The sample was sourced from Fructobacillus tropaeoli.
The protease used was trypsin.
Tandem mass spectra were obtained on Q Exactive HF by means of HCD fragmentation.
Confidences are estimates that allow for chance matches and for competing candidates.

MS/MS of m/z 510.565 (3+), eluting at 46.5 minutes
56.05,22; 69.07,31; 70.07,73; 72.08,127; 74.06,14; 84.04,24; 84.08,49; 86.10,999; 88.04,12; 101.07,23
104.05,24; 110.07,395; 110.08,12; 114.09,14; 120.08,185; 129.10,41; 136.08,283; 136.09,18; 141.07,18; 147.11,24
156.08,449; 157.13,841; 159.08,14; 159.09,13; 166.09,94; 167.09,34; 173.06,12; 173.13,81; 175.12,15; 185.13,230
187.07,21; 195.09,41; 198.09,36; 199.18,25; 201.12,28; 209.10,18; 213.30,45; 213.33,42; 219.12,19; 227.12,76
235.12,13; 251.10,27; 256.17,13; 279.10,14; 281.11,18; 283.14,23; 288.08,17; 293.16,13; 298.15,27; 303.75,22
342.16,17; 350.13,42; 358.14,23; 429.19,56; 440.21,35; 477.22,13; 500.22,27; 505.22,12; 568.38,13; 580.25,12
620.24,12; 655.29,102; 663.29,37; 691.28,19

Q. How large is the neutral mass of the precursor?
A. In daltons, 1528.673, from (m/z − 1.00728) × 3.

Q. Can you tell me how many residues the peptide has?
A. 14 residues in total.

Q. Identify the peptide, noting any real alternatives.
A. AIADYFGHPEMAAH
Confidence: 99%
Could also be: nothing close

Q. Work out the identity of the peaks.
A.
- 86.10: immonium L/I
- 157.13: a(2)
- 156.08: y(1)
- 110.07: immonium H
- 136.08: immonium Y
- 185.13: b(2)
- 120.08: immonium F
- 655.29: y(6)
- 227.12: y(2)
- 70.07: immonium P
- 429.19: y(4)
- 350.13: ADY internal
- 195.09: GH internal
- 167.09: GH-CO internal
- 298.15: y(3)
- 500.22: PEMAA internal
- 84.04: immonium E-H2O
- 104.05: immonium M
- 358.14: PEM internal
- 187.07: AD internal
- 209.10: y(2)-H2O
- 342.16: FGH internal
- 159.08: AD-CO internal
- 235.12: HP internal
- 256.17: b(3)
- 505.22: YFGH internal
- 580.25: y(10) 2+
- 88.04: immonium D

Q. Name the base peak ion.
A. Peak m/z 86.10 -> immonium L/I: the immonium ion of leucine or isoleucine.

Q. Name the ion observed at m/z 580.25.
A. Peak m/z 580.25 -> y(10) 2+: the last 10 residues (YFGHPEMAAH), charge 2+.

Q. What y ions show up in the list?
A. y1, y2, y3, y4, y6 and y10.

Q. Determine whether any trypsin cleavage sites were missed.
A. The peptide contains none.